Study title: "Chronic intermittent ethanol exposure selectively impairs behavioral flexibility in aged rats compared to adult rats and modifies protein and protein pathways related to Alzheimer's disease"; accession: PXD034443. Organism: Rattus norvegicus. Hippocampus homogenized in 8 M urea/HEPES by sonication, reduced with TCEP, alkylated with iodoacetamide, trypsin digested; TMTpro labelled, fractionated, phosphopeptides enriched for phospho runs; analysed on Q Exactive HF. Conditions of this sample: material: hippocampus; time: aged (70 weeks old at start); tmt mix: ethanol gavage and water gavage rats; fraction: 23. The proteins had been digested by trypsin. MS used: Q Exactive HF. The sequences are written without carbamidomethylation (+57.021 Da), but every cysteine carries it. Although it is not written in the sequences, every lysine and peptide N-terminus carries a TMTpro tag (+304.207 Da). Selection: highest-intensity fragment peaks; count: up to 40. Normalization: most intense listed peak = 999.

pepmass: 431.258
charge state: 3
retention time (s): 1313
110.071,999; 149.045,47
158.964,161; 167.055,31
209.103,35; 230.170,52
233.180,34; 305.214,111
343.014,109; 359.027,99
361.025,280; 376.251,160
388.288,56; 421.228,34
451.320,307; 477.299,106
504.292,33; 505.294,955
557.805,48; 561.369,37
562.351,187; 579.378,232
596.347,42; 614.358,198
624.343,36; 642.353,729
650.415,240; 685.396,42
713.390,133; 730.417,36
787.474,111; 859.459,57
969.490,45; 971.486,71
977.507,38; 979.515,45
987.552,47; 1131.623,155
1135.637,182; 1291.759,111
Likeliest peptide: AHEAGAK
Confidence in the match: uncertain, 40%
Alternatives: AHAEGAK (outside chance, 30%)
These differ by one swap of neighbours.
Observed mass: 1290.752 Da
Labelled peaks (best match):
110.071: Imm-H
642.353: b3
451.320: y1
650.415: y4
579.378: y3
614.358: a3
562.351: y3-17
376.251: b1
713.390: b4
1291.759: precursor
305.214: whole tag
685.396: a4
561.369: y3-18
624.343: b3-18
421.228: b6^2